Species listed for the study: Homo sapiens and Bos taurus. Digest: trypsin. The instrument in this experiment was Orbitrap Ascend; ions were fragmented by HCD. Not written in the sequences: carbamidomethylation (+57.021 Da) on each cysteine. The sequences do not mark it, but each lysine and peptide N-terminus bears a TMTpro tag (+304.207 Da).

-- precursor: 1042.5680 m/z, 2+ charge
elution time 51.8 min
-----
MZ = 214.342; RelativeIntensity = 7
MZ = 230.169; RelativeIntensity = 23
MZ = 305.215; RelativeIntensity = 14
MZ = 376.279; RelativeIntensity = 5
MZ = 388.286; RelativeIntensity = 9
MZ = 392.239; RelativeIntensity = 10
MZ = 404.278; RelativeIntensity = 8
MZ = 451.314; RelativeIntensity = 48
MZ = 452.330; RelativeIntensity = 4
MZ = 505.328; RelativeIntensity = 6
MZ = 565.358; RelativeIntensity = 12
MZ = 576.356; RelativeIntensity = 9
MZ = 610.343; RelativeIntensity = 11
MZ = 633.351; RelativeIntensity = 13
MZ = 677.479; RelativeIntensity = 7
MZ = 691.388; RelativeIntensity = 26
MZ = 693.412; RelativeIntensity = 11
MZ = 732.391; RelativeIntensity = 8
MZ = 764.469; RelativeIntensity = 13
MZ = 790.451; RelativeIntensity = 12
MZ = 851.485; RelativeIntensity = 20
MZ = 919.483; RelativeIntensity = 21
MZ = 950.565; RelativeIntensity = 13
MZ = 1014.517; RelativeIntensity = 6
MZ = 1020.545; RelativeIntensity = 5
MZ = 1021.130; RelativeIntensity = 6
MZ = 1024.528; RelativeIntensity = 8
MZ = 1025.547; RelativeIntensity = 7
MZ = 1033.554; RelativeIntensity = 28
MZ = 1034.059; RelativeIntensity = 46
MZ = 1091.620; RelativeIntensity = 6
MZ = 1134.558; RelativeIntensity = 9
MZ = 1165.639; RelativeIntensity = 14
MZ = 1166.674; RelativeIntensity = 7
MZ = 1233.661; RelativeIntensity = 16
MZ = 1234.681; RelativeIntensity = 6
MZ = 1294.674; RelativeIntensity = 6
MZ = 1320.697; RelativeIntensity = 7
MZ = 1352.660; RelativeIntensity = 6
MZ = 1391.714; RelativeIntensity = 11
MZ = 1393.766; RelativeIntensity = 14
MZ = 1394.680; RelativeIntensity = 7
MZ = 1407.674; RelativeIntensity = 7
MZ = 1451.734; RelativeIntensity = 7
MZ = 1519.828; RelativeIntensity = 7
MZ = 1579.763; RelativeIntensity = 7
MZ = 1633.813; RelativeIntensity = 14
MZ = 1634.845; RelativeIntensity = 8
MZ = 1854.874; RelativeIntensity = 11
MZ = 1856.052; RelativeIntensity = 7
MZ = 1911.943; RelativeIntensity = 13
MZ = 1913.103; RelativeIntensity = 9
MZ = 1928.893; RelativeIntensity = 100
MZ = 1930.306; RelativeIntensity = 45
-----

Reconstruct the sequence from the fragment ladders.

With a charge of 2+, the precursor at m/z 1042.5680 amounts to 2083.121 Da as a neutral molecule.

y ions in order from the C-terminus, measured from water plus a proton (19.018):
y1 451.314: +432.296 = K(+304.21)
y2 565.358: +114.044 = N
y3 693.412: +128.054 = Q
y5 851.485: +158.073 = a gap consistent with A + S, or G + T
y6 950.565: +99.080 = V
y8 1165.639: +215.074 = a gap consistent with N + T, or Q + S
y9 1294.674: +129.035 = E
Delta (MH+ - last y): 789.45 = an unassigned stretch

b ions: N-terminus first, starting mass one proton (1.007):
b1 392.239: +391.232 = S with the terminal +304.21
b2 505.328: +113.089 = L/I
b3 576.356: +71.028 = A
b4 691.388: +115.032 = D
b5 790.451: +99.063 = V
b6 919.483: +129.032 = E
b 1233.661: +314.178 = an unassigned stretch
b 1320.697: +87.036 = S

b 1320.697 plus y 693.412 differs from the neutral mass plus two protons by 71.03 = A

Combined: SLADVE[215.074]VSAQNK. These steps give only the mass of each gap. Leu and Ile weigh the same, so both are written L.

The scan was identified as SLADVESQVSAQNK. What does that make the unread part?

SQ weighs 215.091, for the gap of 215.074.
Total: 2083.141 Da calculated, 2083.121 Da from the precursor.

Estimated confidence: almost certain
Ions assigned: 392.239: b1; 451.314: y1; 505.328: b2; 565.358: y2; 576.356: b3; 691.388: b4; 693.412: y3; 764.469: y4; 790.451: b5; 851.485: y5; 919.483: b6; 950.565: y6; 1033.554: precursor-H2O++; 1034.059: precursor-NH3++; 1165.639: y8; 1233.661: b9; 1294.674: y9; 1320.697: b10; 1391.714: b11; 1393.766: y10; 1633.813: b13